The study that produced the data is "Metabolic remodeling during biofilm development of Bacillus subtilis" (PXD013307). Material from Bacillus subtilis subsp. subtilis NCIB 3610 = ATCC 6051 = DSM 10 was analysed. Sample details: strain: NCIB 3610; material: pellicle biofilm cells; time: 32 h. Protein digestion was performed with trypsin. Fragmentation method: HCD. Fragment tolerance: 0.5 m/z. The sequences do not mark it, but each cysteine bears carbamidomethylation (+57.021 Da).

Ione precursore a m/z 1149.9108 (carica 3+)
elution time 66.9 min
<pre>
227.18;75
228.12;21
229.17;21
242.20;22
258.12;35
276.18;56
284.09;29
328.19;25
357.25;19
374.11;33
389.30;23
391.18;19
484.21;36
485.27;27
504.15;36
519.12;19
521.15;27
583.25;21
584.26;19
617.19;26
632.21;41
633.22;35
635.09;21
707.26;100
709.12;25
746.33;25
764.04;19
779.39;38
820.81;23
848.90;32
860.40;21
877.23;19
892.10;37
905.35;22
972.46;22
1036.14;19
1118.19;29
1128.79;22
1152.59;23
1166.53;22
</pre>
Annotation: {"y2 +EK": 276.18, "y3 +D": 391.18, "y4 +L": 504.15, "y5 +K": 632.21, "y6 +F": 779.39, "y7 +L": 892.10, "y14^2": 848.90, "b2 +IL": 227.18, "b4 +KE": 484.21, "b8": 972.46, "b14^2": 820.81, "b15^2 +L": 877.23, "y3-NH3": 374.11, "b16^2 or y15^2": 905.35}
Assignment: ILKEMEDLGFSDFNLGPEPEFFLFKLDEK [90%]
Modified residues: none
Molecular formula: C162H239N33O48S
Precursor error: +3.2 ppm
Backbone bonds with an ion: 11 of 28
Protein: Glutamine synthetase (glnA, P12425)
Residues: 115-143
Neutral mass: 3446.711 Da